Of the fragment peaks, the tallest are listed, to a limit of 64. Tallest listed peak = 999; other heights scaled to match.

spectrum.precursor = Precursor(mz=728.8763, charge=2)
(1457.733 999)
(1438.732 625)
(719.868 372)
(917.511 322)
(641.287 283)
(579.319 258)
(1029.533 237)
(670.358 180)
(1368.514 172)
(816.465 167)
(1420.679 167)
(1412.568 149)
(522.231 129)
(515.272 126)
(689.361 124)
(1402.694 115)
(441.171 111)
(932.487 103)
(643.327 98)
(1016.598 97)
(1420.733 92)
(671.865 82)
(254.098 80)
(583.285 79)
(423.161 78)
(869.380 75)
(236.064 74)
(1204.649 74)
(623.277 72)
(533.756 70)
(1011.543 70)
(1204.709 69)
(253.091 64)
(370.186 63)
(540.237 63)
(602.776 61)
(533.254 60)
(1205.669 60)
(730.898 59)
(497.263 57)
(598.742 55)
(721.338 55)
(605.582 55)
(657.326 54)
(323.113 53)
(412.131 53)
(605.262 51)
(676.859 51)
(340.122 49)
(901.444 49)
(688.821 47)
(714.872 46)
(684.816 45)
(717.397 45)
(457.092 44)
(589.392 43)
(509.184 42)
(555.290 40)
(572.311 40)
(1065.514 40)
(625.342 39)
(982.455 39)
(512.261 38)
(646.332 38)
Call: DHSTVTPMLTVQK, probability 0.99
Chemical formula: C62H105N17O21S
Theoretical neutral mass: 1455.7392 Da
Intensity explained: 32%
Backbone bonds with an ion: 7 of 12
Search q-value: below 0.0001
Observed mass: 1455.738 Da
Order not shown by the fragments: D1-H2, P7-M8, T10-K13
Identified fragments:
(1457.733 999) ?
(1438.732 625) ?
(719.868 372) prec-H2O(2+)
(917.511 322) y8
(641.287 283) b6
(579.319 258) ?
(1029.533 237) ?
(670.358 180) int(PMLTVQ)
(1368.514 172) ?
(816.465 167) y7
(1420.679 167) ?
(1412.568 149) ?
(522.231 129) b5-H2O
(515.272 126) ?
(689.361 124) ?
(1402.694 115) ?
(441.171 111) b4
(932.487 103) ?
(643.327 98) ?
(1016.598 97) y9
(1420.733 92) ?
(671.865 82) ?
(254.098 80) ?
(583.285 79) ?
(423.161 78) b4-H2O
(869.380 75) b8
(236.064 74) ?
(1204.649 74) y11
(623.277 72) b6-H2O
(533.756 70) b10-H2O(2+)+i
(1011.543 70) ?
(1204.709 69) ?
(253.091 64) b2
(370.186 63) ?
(540.237 63) b5
(602.776 61) ?
(533.254 60) b10-H2O(2+)
(1205.669 60) ?
(730.898 59) ?
(497.263 57) ?
(598.742 55) ?
(721.338 55) ?
(605.582 55) ?
(657.326 54) ?
(323.113 53) ?
(412.131 53) ?
(605.262 51) ?
(676.859 51) ?
(340.122 49) b3
(901.444 49) ?
(688.821 47) ?
(714.872 46) ?
(684.816 45) ?
(717.397 45) ?
(457.092 44) ?
(589.392 43) ?
(509.184 42) ?
(555.290 40) ?
(572.311 40) ?
(1065.514 40) b10-H2O
(625.342 39) ?
(982.455 39) b9
(512.261 38) ?
(646.332 38) ?

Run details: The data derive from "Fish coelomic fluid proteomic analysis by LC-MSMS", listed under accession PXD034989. Digestion: trypsin. MS/MS acquired on timsTOF Pro.